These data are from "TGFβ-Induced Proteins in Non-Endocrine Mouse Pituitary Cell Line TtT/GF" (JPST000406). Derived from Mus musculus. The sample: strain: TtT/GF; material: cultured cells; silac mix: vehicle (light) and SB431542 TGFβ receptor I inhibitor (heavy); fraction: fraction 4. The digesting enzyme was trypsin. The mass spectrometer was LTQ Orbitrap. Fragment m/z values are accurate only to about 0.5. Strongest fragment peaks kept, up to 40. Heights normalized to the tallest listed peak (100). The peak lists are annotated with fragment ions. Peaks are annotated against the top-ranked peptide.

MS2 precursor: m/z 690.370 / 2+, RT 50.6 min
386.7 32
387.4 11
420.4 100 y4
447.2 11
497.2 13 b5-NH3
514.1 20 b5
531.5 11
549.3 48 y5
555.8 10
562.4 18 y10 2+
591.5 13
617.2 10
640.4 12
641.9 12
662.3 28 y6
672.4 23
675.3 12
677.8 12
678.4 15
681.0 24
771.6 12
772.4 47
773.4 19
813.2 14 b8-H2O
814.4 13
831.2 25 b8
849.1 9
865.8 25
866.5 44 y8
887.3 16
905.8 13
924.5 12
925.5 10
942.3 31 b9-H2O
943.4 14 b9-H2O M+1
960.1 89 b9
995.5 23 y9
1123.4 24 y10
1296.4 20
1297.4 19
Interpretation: AGQQEGFLEPGLK[+6.0201] - near certain
PTMs: a heavy SILAC label on K13; Calculated monoisotopic mass: 1378.7188 Da; Matched intensity: 54%; Bond coverage: 6 of 12; Organism: Mus musculus; Measured neutral mass: 1378.725 Da; Order taken from the database: A1-Q3, G6-F7, P10-K13